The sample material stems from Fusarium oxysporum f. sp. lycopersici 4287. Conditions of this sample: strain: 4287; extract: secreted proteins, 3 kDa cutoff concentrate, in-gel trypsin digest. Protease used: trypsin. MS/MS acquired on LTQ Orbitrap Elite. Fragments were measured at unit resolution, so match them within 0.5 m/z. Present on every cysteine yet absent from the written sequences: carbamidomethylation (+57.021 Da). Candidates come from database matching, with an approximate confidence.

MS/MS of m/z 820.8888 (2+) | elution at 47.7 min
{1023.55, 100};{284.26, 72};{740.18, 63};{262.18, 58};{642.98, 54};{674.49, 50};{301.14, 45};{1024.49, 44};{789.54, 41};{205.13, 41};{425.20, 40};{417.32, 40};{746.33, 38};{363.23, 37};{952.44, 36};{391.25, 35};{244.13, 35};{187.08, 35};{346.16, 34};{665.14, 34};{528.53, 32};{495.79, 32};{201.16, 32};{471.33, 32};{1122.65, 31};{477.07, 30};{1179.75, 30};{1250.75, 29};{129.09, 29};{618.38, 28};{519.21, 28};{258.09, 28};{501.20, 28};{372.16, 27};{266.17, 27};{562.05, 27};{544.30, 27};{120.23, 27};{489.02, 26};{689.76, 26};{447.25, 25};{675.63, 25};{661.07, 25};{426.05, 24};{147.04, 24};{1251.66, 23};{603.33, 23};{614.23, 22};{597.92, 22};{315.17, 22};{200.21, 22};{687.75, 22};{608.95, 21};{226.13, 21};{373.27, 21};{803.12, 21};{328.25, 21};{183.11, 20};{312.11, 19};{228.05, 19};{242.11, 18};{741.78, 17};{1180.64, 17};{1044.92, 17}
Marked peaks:
  1023.55 y8
  284.26 y2
  262.18 b3
  674.49 y5
  1024.49 y8 iso1
  789.54 y6
  205.13 b2
  363.23 a4
  952.44 y7
  391.25 b4
  244.13 b3-18
  187.08 b2-18
  1122.65 y9
  477.07 y7^2+
  1179.75 y10
  1250.75 y11
  129.09 y1-18
  618.38 b7
  519.21 b6
  501.20 b6-18
  266.17 y2-18
  562.05 y9^2+
  544.30 y4-17
  447.25 y3
  675.63 y5 iso1
  147.04 y1
  1251.66 y11 iso1
  1180.64 y10 iso1
Top hit: FGGEAGVAYDINYHK [very high]
PTMs: none | Formula: C75H105N19O23 | Error: -0.0 ppm | Matched intensity: 50% | Cleavages seen: 12 of 14 | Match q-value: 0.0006 | Organism: Fusarium oxysporum